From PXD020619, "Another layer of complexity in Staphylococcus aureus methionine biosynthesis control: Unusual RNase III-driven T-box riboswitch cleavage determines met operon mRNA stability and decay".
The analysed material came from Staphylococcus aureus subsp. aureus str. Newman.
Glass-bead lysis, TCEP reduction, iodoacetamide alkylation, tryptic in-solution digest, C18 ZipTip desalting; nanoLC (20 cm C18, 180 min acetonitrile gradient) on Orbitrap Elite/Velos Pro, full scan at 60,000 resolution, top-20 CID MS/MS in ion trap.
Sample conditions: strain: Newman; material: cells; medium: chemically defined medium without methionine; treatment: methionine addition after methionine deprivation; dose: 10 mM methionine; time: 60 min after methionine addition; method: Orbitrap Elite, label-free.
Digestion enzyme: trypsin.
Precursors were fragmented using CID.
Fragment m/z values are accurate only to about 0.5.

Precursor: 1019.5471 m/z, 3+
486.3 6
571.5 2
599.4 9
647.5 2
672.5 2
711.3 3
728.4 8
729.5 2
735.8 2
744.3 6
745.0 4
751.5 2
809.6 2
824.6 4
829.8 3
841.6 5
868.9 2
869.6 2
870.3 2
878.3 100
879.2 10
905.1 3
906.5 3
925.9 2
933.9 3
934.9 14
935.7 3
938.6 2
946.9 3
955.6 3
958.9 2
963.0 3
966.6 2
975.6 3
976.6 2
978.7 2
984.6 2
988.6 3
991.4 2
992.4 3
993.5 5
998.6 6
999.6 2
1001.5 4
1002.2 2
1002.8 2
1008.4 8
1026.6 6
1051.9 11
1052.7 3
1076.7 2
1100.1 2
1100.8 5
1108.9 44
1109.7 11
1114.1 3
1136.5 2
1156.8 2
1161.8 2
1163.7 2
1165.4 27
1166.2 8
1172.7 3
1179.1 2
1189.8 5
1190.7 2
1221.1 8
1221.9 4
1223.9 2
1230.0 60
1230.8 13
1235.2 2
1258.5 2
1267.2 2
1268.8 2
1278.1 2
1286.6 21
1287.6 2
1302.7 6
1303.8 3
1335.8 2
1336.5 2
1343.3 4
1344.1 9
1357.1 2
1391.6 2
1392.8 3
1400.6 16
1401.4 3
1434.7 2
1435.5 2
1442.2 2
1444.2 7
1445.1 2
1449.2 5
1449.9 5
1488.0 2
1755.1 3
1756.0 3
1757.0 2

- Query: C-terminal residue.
  Arginine (R)

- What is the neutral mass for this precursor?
  3055.619 Da. Working: subtract the proton mass 1.00728 from the m/z, then multiply by 3.

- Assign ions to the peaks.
  486.3 -> b4 | 599.4 -> b5 | 672.5 -> y6 | 728.4 -> b6 | 729.5 -> b6 13C | 809.6 -> y7 | 841.6 -> b7 | 878.3 -> y16 2+ | 934.9 -> y17 2+ | 938.6 -> y8 | 955.6 -> b8 | 998.6 -> a9 | 1026.6 -> b9 | 1051.9 -> y19 2+ | 1108.9 -> y20 2+ | 1165.4 -> y21 2+ | 1172.7 -> b10-NH3 | 1189.8 -> b10 | 1190.7 -> b10 13C | 1221.1 -> y22-H2O 2+ or y22-NH3 2+ | 1230.0 -> y22 2+ | 1286.6 -> y23 2+ or b23 2+ | 1302.7 -> b11 | 1303.8 -> b11 13C | 1343.3 -> y24 2+ | 1400.6 -> y25 2+ | 1755.1 -> y16 | 1756.0 -> y16 13C

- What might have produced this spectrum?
  [+57.0215]-LSNNIEINAYIPGIGHNLQEHSVVLVR - strong

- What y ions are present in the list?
  y6, y7, y8, y16, y17, y19, y20, y21, y22, y24 and y25.

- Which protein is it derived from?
  Small ribosomal subunit protein uS12 (rpsL, A6QEJ7), residues 70 to 96.

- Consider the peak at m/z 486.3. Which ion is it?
  The m/z 486.3 peak is b4, meaning the first 4 residues (LSNN), charge 1+.

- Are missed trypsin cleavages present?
  No.